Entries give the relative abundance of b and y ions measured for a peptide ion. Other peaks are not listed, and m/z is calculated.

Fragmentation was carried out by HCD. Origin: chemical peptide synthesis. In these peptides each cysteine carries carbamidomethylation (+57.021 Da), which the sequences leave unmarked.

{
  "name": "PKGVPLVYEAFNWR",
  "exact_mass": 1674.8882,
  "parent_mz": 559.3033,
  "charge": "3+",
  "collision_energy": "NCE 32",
  "masses": [175.119, 226.155, 240.152, 296.694, 311.658, 346.229, 361.198, 382.245, 427.760, 475.241, 479.298, 492.282, 493.230, 592.382, 622.310, 691.450, 693.347, 822.389, 854.513, 983.556, 985.453, 1054.593, 1084.521],
  "heights": [7.9, 13.0, 1.0, 9.7, 1.6, 4.9, 10.6, 17.9, 1.3, 25.7, 3.2, 1.6, 2.8, 53.5, 56.3, 56.1, 100.0, 73.5, 9.4, 4.4, 78.4, 1.5, 7.7],
  "ann": ["y1", "b2", "b5(2+)", "b6(2+)", "y4(2+)", "b7(2+)", "y2", "b4", "b8(2+)", "y3", "b5", "b9(2+)", "y7(2+)", "b6", "y4", "b7", "y5", "y6", "b8", "b9", "y7", "b10", "y8"]
}

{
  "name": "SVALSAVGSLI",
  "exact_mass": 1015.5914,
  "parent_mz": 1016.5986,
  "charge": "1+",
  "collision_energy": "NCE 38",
  "masses": [132.102, 187.108, 245.186, 258.145, 371.229, 389.239, 458.261, 488.308, 529.298, 628.366, 685.388],
  "heights": [0.9, 51.0, 5.6, 100.0, 18.1, 0.9, 6.3, 0.7, 6.9, 1.7, 0.5],
  "ann": ["y1", "b2", "y2", "b3", "b4", "y4", "b5", "y5", "b6", "b7", "b8"]
}

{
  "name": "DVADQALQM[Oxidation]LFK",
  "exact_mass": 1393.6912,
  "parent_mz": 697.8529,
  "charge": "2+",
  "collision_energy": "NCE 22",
  "masses": [147.113, 215.103, 286.140, 294.181, 401.167, 407.265, 497.773, 529.225, 554.301, 555.287, 590.805, 600.262, 640.339, 682.359, 713.346, 795.443, 841.405, 866.480, 988.440, 994.539, 1101.525, 1109.566, 1180.603, 1248.593],
  "heights": [55.2, 69.8, 35.4, 53.7, 38.2, 26.5, 9.7, 37.0, 45.9, 19.2, 100.0, 45.5, 8.6, 70.6, 32.6, 85.4, 16.9, 93.5, 10.7, 54.7, 33.4, 79.2, 73.3, 44.0],
  "ann": ["y1", "b2", "b3", "y2", "b4", "y3", "y8(2+)", "b5", "y4", "y9(2+)", "y10(2+)", "b6", "y11(2+)", "y5", "b7", "y6", "b8", "y7", "b9", "y8", "b10", "y9", "y10", "b11"]
}

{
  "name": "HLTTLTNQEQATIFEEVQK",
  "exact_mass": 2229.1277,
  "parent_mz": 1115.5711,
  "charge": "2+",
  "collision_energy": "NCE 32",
  "masses": [147.113, 251.150, 275.171, 352.198, 374.240, 453.246, 503.282, 519.764, 566.330, 583.794, 619.312, 632.325, 667.377, 669.836, 779.393, 781.420, 892.477, 909.479, 993.525, 1038.521, 1064.562, 1166.580, 1192.621, 1237.617, 1321.663, 1338.665, 1449.722, 1451.749, 1563.765, 1598.817, 1664.813, 1727.860, 1777.897, 1856.902, 1878.944, 1955.971, 1979.992],
  "heights": [9.3, 100.0, 24.4, 17.5, 25.9, 10.6, 18.1, 4.6, 17.6, 6.3, 9.6, 17.2, 14.8, 6.4, 41.6, 8.4, 14.1, 14.7, 21.5, 17.2, 15.8, 14.1, 10.1, 14.9, 17.0, 13.1, 6.7, 15.7, 15.2, 6.0, 11.8, 8.7, 7.3, 8.3, 7.4, 4.4, 14.0],
  "ann": ["y1", "b2", "y2", "b3", "y3", "b4", "y4", "b9(2+)", "b5", "b10(2+)", "b11(2+)", "y5", "b6", "b12(2+)", "y6", "b7", "y7", "b8", "y8", "b9", "y9", "b10", "y10", "b11", "y11", "b12", "y12", "b13", "y13", "b14", "y14", "b15", "y15", "b16", "y16", "b17", "y17"]
}

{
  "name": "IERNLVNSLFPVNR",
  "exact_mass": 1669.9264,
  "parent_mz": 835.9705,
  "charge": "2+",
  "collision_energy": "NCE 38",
  "masses": [175.119, 243.134, 289.162, 388.230, 399.235, 420.240, 463.756, 485.283, 513.278, 626.362, 632.352, 714.907, 725.430, 745.436, 779.428, 832.468, 839.473, 926.505, 946.510, 1039.589, 1045.579, 1158.663, 1186.658, 1272.706, 1283.711, 1382.779, 1496.822],
  "heights": [87.8, 18.9, 14.9, 3.4, 28.1, 3.3, 9.2, 86.0, 13.0, 7.9, 31.0, 63.5, 14.9, 17.0, 6.3, 26.3, 11.3, 26.1, 67.1, 42.5, 58.1, 100.0, 53.9, 35.7, 4.3, 5.8, 16.7],
  "ann": ["y1", "b2", "y2", "y3", "b3", "b7(2+)", "b8(2+)", "y4", "b4", "b5", "y5", "y12(2+)", "b6", "y6", "y13(2+)", "y7", "b7", "b8", "y8", "b9", "y9", "y10", "b10", "y11", "b11", "b12", "b13"]
}

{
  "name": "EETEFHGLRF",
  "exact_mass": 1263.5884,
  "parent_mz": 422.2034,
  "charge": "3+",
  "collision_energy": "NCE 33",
  "masses": [166.086, 218.139, 259.092, 315.180, 322.187, 388.714, 435.271, 453.235, 492.293, 503.759, 550.262, 629.352, 776.420, 905.463],
  "heights": [3.6, 0.8, 1.3, 68.8, 5.4, 26.9, 7.4, 9.3, 100.0, 20.0, 3.7, 46.7, 23.5, 4.1],
  "ann": ["y1", "y3(2+)", "b2", "y5(2+)", "y2", "y6(2+)", "y3", "y7(2+)", "y4", "y8(2+)", "b9(2+)", "y5", "y6", "y7"]
}

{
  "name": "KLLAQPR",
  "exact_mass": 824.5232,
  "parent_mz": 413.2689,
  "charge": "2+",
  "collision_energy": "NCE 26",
  "masses": [175.119, 242.186, 272.172, 292.679, 349.221, 355.270, 400.230, 426.307, 471.267, 554.366, 584.352, 697.436],
  "heights": [2.1, 7.9, 5.0, 1.0, 0.5, 4.0, 6.4, 1.5, 31.2, 1.1, 100.0, 64.3],
  "ann": ["y1", "b2", "y2", "y5(2+)", "y6(2+)", "b3", "y3", "b4", "y4", "b5", "y5", "y6"]
}